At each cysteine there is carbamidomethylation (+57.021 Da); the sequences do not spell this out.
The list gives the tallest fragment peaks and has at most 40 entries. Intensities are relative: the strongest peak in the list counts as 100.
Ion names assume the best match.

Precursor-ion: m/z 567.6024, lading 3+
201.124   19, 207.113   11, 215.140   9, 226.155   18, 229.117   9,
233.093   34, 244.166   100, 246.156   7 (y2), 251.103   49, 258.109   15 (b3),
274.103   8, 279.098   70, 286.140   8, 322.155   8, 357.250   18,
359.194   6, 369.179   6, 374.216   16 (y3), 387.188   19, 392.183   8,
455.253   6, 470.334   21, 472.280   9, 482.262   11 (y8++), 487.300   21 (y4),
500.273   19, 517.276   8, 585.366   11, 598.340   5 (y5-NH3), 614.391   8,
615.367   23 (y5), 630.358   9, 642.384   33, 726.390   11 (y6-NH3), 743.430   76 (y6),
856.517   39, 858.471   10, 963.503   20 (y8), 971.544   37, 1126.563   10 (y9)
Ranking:
#1 GEAMWYGYQQLQAR: very strong, 99%
Mass error: +4.5 ppm
Intensity explained: 26%
Protein: Basic juvenile hormone-suppressible protein 1 (LOC113509921, A0A6J1WF64)
Organism: Galleria mellonella
Measured neutral mass: 1699.785 Da

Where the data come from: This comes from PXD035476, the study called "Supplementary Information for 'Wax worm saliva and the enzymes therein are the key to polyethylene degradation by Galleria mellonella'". The biological source of the sample is Galleria mellonella. Recorded for this sample: material: saliva; time: larva; medium: beeswax. The peptides come from proteins digested with trypsin. MS used: Q Exactive HF.